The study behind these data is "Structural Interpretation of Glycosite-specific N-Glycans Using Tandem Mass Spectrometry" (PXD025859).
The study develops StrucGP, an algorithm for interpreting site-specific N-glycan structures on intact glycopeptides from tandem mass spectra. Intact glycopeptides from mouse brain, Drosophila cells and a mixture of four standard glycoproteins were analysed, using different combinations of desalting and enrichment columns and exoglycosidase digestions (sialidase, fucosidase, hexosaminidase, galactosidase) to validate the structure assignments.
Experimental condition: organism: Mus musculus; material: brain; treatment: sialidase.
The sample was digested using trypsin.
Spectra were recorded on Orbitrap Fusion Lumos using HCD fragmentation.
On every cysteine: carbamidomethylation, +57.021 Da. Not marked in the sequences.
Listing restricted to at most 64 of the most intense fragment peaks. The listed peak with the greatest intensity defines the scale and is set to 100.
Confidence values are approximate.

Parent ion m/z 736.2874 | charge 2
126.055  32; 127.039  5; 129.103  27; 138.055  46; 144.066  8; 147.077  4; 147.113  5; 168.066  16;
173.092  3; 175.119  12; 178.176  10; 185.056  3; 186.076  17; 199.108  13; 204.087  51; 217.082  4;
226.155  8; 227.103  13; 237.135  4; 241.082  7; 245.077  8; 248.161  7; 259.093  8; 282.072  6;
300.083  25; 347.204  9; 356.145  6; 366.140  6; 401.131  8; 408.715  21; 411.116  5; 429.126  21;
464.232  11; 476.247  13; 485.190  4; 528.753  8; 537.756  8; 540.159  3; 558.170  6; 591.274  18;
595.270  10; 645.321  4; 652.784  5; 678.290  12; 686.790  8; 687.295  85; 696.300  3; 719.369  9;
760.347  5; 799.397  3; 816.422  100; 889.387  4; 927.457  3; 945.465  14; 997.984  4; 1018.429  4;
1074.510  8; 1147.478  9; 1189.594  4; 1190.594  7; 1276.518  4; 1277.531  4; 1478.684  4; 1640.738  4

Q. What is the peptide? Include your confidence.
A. S(ph)DDEEPKDETAR
Reliability: high
Other contenders: -

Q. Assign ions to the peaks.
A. 173.092: TA internal; 175.119: y1; 185.056: b2-H3PO4; 199.108: EP-CO internal; 217.082: DE-CO internal; 226.155: PK internal; 227.103: EP internal; 241.082: EE-H2O internal; 245.077: DE internal; 259.093: EE internal; 300.083: b3-H3PO4; 347.204: y3; 356.145: EEP internal; 408.715: y7^2+; 429.126: b4-H3PO4; 464.232: y8-H2O^2+; 476.247: y4; 528.753: y9-H2O^2+; 537.756: y9^2+; 558.170: b5-H3PO4; 591.274: y5; 595.270: y10^2+; 652.784: y11^2+; 687.295: p-H3PO4^2+; 719.369: y6; 799.397: y7-NH3; 816.422: y7; 927.457: y8-H2O; 945.465: y8; 1074.510: y9